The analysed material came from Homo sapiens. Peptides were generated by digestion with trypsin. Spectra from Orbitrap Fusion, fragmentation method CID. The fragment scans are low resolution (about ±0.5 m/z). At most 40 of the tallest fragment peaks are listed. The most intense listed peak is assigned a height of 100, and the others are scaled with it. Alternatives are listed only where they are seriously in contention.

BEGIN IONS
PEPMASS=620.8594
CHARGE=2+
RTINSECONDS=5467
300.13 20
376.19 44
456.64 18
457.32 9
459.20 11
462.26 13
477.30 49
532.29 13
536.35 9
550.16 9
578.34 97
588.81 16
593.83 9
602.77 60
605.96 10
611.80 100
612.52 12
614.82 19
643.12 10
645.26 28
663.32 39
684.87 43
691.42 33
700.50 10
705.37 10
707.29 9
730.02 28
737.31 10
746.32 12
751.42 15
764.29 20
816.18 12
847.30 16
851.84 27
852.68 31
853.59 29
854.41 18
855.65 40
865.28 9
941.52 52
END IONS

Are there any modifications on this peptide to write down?
Affirmative: a TMT 6/10/11-plex tag on K8.

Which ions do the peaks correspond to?
376.19 is y1 +K(+229.16), 477.30 is y2 +T, 578.34 is y3 +T, 691.42 is y4 +L, 941.52 is y6 +SY, 300.13 is b2 +LW, 550.16 is b4 +SY, 663.32 is b5 +L, 764.29 is b6 +T, 865.28 is b7 +T, 532.29 is b4-H2O, 645.26 is b5-H2O, 746.32 is b6-H2O, 847.30 is b7-H2O, 611.80 is prec-H2O++

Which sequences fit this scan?
LWSYLTTK(+229.16) (firm)

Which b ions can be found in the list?
b2, b4, b5, b6 and b7.

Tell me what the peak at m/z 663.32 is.
The ion at m/z 663.32 is b5, corresponding to the first 5 residues (LWSYL), charge 1+.